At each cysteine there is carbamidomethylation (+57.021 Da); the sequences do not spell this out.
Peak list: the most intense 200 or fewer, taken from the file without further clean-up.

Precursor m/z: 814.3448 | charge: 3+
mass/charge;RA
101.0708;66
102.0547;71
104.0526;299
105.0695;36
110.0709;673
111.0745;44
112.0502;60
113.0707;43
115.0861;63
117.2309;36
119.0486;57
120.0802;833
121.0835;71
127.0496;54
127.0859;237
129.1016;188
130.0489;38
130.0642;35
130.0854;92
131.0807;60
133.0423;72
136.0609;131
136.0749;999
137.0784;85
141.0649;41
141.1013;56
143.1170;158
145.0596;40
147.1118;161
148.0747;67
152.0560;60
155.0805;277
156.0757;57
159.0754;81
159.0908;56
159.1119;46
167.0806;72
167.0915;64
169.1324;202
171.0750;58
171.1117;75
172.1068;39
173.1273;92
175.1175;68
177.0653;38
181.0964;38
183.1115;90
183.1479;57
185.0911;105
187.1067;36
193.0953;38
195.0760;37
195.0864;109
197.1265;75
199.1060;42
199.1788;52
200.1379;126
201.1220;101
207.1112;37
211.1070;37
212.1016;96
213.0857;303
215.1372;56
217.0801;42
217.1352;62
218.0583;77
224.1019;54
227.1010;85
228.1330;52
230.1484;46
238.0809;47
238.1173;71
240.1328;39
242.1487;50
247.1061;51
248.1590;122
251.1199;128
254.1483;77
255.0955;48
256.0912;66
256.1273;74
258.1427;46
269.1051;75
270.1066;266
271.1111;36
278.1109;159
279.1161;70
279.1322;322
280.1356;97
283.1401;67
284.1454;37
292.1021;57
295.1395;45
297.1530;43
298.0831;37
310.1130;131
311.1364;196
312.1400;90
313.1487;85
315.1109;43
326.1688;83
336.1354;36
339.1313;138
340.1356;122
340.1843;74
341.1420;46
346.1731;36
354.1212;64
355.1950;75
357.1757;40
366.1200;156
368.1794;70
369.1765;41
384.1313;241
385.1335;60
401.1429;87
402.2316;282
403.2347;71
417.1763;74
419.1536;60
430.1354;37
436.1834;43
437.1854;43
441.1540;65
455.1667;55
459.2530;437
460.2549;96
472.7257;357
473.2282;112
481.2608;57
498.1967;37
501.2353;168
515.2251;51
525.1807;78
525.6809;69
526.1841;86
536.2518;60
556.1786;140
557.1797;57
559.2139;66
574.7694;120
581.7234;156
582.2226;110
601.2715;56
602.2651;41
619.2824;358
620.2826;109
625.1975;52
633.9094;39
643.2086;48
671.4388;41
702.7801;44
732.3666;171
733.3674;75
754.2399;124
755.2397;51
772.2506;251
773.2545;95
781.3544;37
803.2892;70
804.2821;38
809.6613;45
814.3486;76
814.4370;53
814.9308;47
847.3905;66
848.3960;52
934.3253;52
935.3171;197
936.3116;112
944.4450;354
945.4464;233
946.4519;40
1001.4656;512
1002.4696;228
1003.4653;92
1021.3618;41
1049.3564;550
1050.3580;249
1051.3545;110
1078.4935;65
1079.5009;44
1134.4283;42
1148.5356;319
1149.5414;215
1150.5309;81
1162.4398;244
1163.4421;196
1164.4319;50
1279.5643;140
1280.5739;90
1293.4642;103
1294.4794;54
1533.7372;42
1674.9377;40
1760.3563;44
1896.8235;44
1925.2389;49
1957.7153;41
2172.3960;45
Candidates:
1) DMHGDSEYNIMFGPDICGPGTK - 99%
Mods: only the fixed ones; Elemental formula: C103H153N27O36S3; Intensity explained: 69%; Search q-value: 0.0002; Precursor neutral mass: 2440.013 Da
Annotated peaks: 102.0547: immonium E, 104.0526: immonium M, 110.0709: immonium H, 111.0745: immonium H M+1, 120.0802: immonium F, 121.0835: immonium F M+1, 127.0859: GP-28 internal, 129.1016: y1-18, 130.0854: y1-17, 131.0807: GT-28 internal, 133.0423: immonium C(cam), 136.0749: immonium Y, 137.0784: immonium Y M+1, 141.0649: GT-18 internal, 147.1118: y1, 155.0805: GP internal, 159.0754: GT internal, 167.0915: HG-28 internal, 185.0911: PD-28 internal, 195.0864: HG internal, 200.1379: NI-28 internal, 212.1016: GPG internal, 213.0857: PD internal, 217.0801: SE internal, 218.0583: CG internal, 228.1330: NI internal, 230.1484: y2-18, 238.1173: PGT-18 internal, 248.1590: y2, 251.1199: MF-28 internal, 256.1273: PGT internal, 269.1051: MH internal, 270.1066: GPD internal, 271.1111: GPD internal M+1, 278.1109: YN internal, 279.1161: MF internal, 310.1130: HGD internal, 313.1487: GPGT internal, 315.1109: CGP internal, 326.1688: PDI internal, 336.1354: MFG internal, 366.1200: b3-18, 384.1313: b3, 385.1335: b3 M+1, 402.2316: y4, 403.2347: y4 M+1, 417.1763: FGPD internal, 441.1540: b4, 459.2530: y5, 460.2549: y5 M+1, 472.7257: y9(2+), 473.2282: y9(2+) M+1, 501.2353: y10(2+), 525.1807: b9(2+), 525.6809: b9(2+) M+1, 526.1841: b9(2+) M+2, 556.1786: b5, 557.1797: b5 M+1, 574.7694: y11(2+), 581.7234: b10(2+), 582.2226: b10(2+) M+1, 601.2715: y6-18, 619.2824: y6, 620.2826: y6 M+1, 625.1975: b6-18, 643.2086: b6, 732.3666: y7, 733.3674: y7 M+1, 754.2399: b7-18, 755.2397: b7-18 M+1, 772.2506: b7, 773.2545: b7 M+1, 847.3905: y8, 848.3960: y8 M+1, 935.3171: b8, 944.4450: y9, 945.4464: y9 M+1, 946.4519: y9 M+2, 1001.4656: y10, 1002.4696: y10 M+1, 1003.4653: y10 M+2, 1021.3618: a9, 1049.3564: b9, 1050.3580: b9 M+1, 1051.3545: b9 M+2, 1148.5356: y11, 1149.5414: y11 M+1, 1162.4398: b10, 1163.4421: b10 M+1, 1279.5643: y12, 1280.5739: y12 M+1

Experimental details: Digestion enzyme: trypsin. The instrument was Q Exactive, and the fragmentation method was HCD.